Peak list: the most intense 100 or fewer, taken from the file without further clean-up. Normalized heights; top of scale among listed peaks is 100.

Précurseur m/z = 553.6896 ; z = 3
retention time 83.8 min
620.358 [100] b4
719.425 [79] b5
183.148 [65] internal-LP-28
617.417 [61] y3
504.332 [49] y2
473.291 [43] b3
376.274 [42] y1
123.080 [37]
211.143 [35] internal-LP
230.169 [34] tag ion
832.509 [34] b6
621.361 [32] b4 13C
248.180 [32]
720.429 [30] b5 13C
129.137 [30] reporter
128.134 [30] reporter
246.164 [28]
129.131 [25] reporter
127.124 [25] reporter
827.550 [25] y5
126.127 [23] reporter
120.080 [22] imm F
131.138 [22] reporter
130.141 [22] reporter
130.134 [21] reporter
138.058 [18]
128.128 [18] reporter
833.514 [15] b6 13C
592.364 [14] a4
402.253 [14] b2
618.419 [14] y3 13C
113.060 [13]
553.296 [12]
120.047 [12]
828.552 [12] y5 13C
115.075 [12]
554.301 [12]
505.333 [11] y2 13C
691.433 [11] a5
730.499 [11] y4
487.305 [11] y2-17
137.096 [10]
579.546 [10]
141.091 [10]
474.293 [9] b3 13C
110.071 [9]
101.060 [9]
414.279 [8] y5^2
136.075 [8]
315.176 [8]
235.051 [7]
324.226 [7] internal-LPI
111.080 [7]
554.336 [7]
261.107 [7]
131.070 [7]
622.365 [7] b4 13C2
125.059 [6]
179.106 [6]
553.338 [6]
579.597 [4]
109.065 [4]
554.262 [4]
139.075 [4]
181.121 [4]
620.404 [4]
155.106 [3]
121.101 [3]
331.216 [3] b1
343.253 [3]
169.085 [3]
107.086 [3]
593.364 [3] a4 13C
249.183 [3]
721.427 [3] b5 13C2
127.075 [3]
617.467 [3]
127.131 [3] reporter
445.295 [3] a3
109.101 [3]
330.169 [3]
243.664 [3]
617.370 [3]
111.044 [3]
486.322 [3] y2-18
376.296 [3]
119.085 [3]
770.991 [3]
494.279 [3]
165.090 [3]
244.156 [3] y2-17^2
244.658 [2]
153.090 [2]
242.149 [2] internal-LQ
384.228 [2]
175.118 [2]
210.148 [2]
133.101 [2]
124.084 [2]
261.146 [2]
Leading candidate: (+229.16)-TAAFVLPILQK(+229.16)
Match probability: 99%
Close rivals: none close
Calculated mass: 1658.0537 Da; Precursor error: -4.0 ppm; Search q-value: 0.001; Protein match: Probable ATP-dependent RNA helicase DDX49 (Ddx49, Q4FZF3); Measured neutral mass: 1658.047 Da; Order not shown by the fragments: none

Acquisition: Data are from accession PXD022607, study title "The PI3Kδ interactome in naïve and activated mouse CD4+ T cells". The sample was obtained from Mus musculus. Sample details: material: CD4+ T cell blasts; extract: streptavidin affinity purification; mixed: p110δ-AviTag vs control pull-down, unstimulated vs TCR-stimulated. For digestion, trypsin was used. Instrument = Q Exactive Plus; fragmentation = HCD.